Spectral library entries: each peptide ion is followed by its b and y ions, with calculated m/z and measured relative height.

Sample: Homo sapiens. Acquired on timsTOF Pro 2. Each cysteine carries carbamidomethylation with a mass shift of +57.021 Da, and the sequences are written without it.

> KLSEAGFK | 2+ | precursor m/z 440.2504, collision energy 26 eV
[329.218,550][b3] [422.240,640][y4]
[529.298,370][b5] [638.314,999][y6]
[733.388,797][b7] [751.398,977][y7]

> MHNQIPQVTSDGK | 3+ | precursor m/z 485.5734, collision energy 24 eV
[204.134,241][y2] [269.107,139][b2]
[383.150,170][b3] [406.193,82][y4]
[416.214,198][y8++] [425.205,181][b7++]
[507.241,260][y5] [511.208,999][b4]
[606.309,306][y6] [624.292,552][b5]
[626.293,65][b11++] [721.345,74][b6]
[734.368,263][y7] [831.421,490][y8]
[849.404,141][b7] [948.472,218][b8]

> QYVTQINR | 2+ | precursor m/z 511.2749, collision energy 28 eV
[289.162,254][y2] [292.129,98][b2]
[391.198,124][b3] [402.246,216][y3]
[530.305,433][y4] [631.352,999][y5]
[730.421,620][y6] [733.388,65][b6]
[847.431,122][b7] [893.484,98][y7]

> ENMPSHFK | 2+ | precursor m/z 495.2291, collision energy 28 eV
[244.093,108][b2] [294.181,72][y2]
[375.133,75][b3] [431.240,89][y3]
[518.272,199][y4] [615.325,999][y5]
[696.277,56][b6] [746.365,205][y6]
[843.345,34][b7] [860.408,83][y7]

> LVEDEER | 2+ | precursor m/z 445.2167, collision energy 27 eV
[213.160,9][b2] [304.162,31][y2]
[342.202,13][b3] [433.204,114][y3]
[457.229,11][b4] [548.231,146][y4]
[586.272,13][b5] [677.274,999][y5]
[776.342,278][y6]

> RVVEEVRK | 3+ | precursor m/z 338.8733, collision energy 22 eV
[256.177,362][b2] [266.166,570][y4++]
[303.214,380][y2] [330.687,447][y5++]
[355.245,650][b3] [402.282,398][y3]
[434.754,374][b7++] [484.288,638][b4]
[531.325,999][y4] [613.330,349][b5]
[660.367,527][y5] [759.436,454][y6]
[858.504,306][y7]

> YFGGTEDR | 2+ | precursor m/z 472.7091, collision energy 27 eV
[290.146,55][y2] [311.139,44][b2]
[368.160,15][b3] [419.188,27][y3]
[425.182,6][b4] [520.236,36][y4]
[526.230,8][b5] [577.258,113][y5]
[634.279,999][y6] [781.348,382][y7]

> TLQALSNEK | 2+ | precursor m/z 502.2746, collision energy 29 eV
[215.139,49][b2] [276.155,39][y2]
[343.198,53][b3] [390.198,78][y3]
[414.235,62][b4] [477.230,378][y4]
[527.319,36][b5] [590.314,284][y5]
[661.352,634][y6] [728.394,25][b7]
[789.410,999][y7] [857.436,12][b8]
[902.494,51][y8]

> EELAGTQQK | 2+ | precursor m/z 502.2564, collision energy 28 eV
[259.092,339][b2] [372.177,289][b3]
[403.230,188][y3] [443.214,238][b4]
[500.235,124][b5] [504.278,302][y4]
[561.299,907][y5] [632.336,999][y6]
[745.420,344][y7] [857.400,335][b8]
[874.463,124][y8]